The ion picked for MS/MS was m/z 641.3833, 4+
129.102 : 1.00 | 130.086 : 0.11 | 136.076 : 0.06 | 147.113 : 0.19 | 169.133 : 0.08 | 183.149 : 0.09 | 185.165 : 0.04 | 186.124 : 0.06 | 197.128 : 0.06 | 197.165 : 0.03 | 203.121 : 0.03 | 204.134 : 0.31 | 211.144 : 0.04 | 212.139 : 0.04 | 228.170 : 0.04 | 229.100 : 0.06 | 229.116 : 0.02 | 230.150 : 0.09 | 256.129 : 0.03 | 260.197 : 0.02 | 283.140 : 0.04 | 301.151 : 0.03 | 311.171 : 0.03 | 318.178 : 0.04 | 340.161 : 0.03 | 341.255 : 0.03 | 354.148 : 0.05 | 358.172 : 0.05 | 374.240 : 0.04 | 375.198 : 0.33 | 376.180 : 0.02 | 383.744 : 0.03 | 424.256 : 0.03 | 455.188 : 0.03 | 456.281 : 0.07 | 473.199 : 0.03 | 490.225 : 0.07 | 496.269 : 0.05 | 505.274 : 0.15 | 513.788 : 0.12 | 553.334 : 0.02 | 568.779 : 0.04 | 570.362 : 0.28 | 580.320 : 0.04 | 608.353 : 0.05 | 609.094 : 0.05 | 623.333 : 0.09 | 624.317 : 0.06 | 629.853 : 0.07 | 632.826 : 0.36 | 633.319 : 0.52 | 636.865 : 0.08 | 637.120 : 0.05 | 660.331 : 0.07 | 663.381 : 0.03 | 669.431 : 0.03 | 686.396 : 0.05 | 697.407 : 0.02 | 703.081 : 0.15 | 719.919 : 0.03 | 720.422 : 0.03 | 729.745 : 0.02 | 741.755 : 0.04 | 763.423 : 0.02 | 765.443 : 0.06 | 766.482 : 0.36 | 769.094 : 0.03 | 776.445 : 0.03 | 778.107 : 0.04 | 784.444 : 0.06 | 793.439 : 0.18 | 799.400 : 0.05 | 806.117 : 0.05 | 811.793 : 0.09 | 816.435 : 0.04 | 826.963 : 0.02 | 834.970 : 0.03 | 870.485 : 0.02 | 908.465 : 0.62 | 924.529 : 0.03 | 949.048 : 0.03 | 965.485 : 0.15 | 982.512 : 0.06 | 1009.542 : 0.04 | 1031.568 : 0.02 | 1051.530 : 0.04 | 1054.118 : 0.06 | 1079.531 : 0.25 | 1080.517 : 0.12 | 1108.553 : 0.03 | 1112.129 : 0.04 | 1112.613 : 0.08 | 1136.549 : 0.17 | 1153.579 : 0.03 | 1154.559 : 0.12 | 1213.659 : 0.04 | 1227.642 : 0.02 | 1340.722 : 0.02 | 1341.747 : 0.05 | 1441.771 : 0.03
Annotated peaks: 147.113: y1, 260.197: y2, 374.240: y3, 570.362: y5, 669.431: y6, 766.482: y7, 383.744: y7^2, 949.048: y17^2, 1054.118: y19^2, 703.081: y19^3, 228.170: b2, 341.255: b3, 456.281: b4, 553.334: b5, 663.381: b12^2, 719.919: b13^2, 784.444: b14^2, 834.970: b15^2, 697.407: b19^3, 129.102: y1-H2O, 130.086: y1-NH3, 211.144: b2-NH3, 720.422: b7-NH3, 637.120: p-NH3^4, 136.076: immonium Y
Proposed sequence: KVIDPIAPRYTALETKPVPVNLK - 99%
PTMs: none
Molecular formula: C119H200N30O32
Precursor error: +3.7 ppm
Intensity explained: 31%
Backbone bonds with an ion: 16 of 22
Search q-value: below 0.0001
From protein: Bifunctional glutamate/proline--tRNA ligase (LOC113498448, A0A7E5W0U1)
Organism: Trichoplusia ni
Stretches of unproven order: K1-V2, A7-A12

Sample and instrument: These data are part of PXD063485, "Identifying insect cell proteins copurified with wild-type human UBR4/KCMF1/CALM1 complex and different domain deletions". Derived from Trichoplusia ni. Sample details: strain: High Five cells; material: purified recombinant human UBR4/KCMF1/CALM1 complex with copurified insect proteins; extract: HisTrap affinity and size-exclusion purification. The digesting enzyme was trypsin. Run on Orbitrap Exploris 480, fragmented with HCD.